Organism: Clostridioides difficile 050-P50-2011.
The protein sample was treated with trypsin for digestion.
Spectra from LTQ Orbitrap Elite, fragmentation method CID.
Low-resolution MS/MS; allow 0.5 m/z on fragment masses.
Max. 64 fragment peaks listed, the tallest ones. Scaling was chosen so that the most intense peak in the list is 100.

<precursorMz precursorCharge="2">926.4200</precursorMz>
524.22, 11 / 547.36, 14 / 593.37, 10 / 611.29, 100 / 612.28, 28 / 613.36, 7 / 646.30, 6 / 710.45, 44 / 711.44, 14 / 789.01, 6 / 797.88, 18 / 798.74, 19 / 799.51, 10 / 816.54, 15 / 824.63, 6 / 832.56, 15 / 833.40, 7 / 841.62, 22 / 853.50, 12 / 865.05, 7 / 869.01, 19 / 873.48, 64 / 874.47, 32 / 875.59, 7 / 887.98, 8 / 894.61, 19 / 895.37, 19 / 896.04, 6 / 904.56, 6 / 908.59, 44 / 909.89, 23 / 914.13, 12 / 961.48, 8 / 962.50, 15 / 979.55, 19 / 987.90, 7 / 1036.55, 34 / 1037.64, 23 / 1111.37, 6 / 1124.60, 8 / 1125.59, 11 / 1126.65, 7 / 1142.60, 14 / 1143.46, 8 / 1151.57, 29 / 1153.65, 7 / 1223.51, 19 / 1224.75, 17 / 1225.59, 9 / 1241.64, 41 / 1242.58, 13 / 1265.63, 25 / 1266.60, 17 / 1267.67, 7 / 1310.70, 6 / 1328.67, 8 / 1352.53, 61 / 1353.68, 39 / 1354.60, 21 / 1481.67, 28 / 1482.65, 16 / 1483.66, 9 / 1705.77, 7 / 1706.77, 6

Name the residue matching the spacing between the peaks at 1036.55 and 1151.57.
The two peaks differ by 115.02; this matches aspartate (D), residue mass 115.03.

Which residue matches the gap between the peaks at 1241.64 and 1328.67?
The gap comes to 87.03. The residue that fits is serine (S), residue mass 87.03.

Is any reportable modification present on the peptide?
Yes. To be listed: oxidation on M13.

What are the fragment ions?
524.22 [y4], 611.29 [y5], 710.45 [y6], 873.48 [y7], 1036.55 [y8], 1151.57 [y9], 1265.63 [y10], 1352.53 [y11], 1481.67 [y12], 797.88 [y13++], 841.62 [y14++], 816.54 [b8], 979.55 [b9], 1142.60 [b10], 1241.64 [b11], 1328.67 [b12], 1705.77 [b15], 593.37 [y5-H2O], 832.56 [y14-H2O++], 961.48 [b9-H2O], 962.50 [b9-NH3], 1124.60 [b10-H2O], 1125.59 [b10-NH3], 1310.70 [b12-H2O], 612.28 [y5 13C], 711.44 [y6 13C], 874.47 [y7 13C], 1037.64 [y8 13C], 1126.65 [b10-NH3 13C], 1143.46 [b10 13C], 1242.58 [b11 13C], 1266.60 [y10 13C], 1353.68 [y11 13C], 1482.65 [y12 13C], 1706.77 [b15 13C]

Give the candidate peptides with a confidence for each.
1. GLSLESNDYYVSM[+15.9949]TEK [99%]

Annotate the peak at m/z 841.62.
That peak, m/z 841.62, is y14++: the last 14 residues (SLESNDYYVSMTEK), charge 2+.

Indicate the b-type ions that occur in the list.
b8, b9, b10, b11, b12 and b15.